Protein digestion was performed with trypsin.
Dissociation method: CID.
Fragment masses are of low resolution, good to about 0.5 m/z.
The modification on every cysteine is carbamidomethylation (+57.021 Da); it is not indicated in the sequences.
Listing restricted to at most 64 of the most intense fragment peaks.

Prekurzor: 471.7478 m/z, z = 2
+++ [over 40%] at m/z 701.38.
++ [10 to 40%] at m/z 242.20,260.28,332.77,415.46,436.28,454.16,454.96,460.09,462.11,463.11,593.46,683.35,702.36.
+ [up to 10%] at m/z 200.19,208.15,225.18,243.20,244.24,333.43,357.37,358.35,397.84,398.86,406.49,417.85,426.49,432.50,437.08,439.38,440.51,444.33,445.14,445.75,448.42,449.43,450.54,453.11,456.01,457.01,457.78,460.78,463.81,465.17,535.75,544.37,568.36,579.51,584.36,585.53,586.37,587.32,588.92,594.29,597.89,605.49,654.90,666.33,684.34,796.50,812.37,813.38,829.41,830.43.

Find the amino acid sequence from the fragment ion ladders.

The precursor, m/z 471.7478 with charge state 2+, has neutral mass 941.481 Da.

In the y series, reading runs from the C-terminus and begins at water plus a proton (19.018):
y2 260.28: +241.26 = a gap (could be K/Q + L/I, in either order)
y? 586.37: +326.09 = a mass that would fit Y + Y
y? 701.38: +115.01 = D
y? 829.41: +128.03 = K/Q
Gap between the last y ion and the whole peptide (MH+): 113.08 = L/I

Stepping through the b ions from the N-terminus, beginning from a proton (1.007):
b2 242.20: +241.19 = a gap (could be K/Q + L/I, in either order)
b? 683.35: +441.15 = a gap of unknown composition
b? 796.50: +113.15 = L/I
From the last b ion to the whole peptide (MH+ - H2O): 127.98 = K/Q

From these steps alone: L(K/Q)D[326.09]L(K/Q). L stands for leucine or isoleucine, which have the same mass.

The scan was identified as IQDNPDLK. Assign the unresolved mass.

NPD accounts for the 326.09 gap (calc. 326.123).
Whole peptide: calculated 941.482 Da, measured 941.481.

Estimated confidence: confident
Peak annotations: b2-NH3 at 225.18; b2 at 242.20; y2 at 260.28; y7(2+) at 415.46; b4-NH3 at 454.16; parent-H2O(2+) at 463.11; y5 at 586.37; y5 13C at 587.32; b6-NH3 at 666.33; b6 at 683.35; y6 at 701.38; y6 13C at 702.36; b7 at 796.50; y7 at 829.41; y7 13C at 830.43